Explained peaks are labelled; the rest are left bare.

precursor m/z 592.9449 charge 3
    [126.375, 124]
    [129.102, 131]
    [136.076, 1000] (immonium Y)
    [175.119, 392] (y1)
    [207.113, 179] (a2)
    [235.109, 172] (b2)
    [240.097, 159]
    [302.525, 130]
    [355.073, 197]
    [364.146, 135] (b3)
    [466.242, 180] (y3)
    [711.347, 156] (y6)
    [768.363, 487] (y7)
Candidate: YAELEQQFGSSAYQR
Chance of being right: 0.90
Modified residues: none
Monoisotopic mass: 1775.8115 Da
Bonds covered: 6 of 14
Precursor neutral mass: 1775.813 Da
Residues whose order the peaks leave open: Y1-A2, L4-F8, S10-A12, Y13-Q14

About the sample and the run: The analysed material came from Microbacterium sp. LEw-1055. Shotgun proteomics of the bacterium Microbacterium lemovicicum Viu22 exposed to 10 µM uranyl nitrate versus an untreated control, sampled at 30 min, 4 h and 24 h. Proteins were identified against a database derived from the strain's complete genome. Recorded for this sample: strain: Viu22. enzyme=trypsin. Mass spectrometer: Q Exactive HF.